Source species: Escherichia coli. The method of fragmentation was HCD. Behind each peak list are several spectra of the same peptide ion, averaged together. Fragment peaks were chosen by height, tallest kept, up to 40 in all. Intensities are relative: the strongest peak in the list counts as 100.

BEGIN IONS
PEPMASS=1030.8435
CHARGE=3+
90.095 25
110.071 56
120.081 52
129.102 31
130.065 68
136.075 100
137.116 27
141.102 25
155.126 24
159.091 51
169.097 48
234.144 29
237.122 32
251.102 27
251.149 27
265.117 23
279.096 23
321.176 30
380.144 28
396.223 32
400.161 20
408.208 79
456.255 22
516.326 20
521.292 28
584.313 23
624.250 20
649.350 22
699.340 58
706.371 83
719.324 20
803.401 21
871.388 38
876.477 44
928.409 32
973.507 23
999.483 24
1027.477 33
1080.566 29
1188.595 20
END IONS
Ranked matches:
#1 FDHHSIVGNNWSPALNISQGLGDDFTLK(+8) [90%]
Modified residues: a heavy SILAC label on K28; Formula: C132[13C]6H204N36[15N]2O43; Calculated monoisotopic mass: 3089.5086 Da; Share of listed intensity explained: 27%; Cleavages seen: 7 of 27; Source protein: Ferrienterobactin receptor (fepA, P05825); Protein positions: 454-481; Organism: Escherichia coli; Order not shown by the fragments: F1-H3, H4-S5, I6-I17, S18-Q19, G20-L21, G22-D24, F25-L27
Ions assigned: 155.126 (y1 +K(+8)); 516.326 (y4 +FTL); 803.401 (y7 +GDD); 973.507 (y9 +GL); 1188.595 (y11 +SQ); 400.161 (b3 +FDH); 624.250 (b5 +HS); 137.116 (y1-H2O); 719.324 (b6-H2O); 396.223 (int. PALN); 110.071 (imm(H)); 120.081 (imm(F)); 159.091 (imm(W))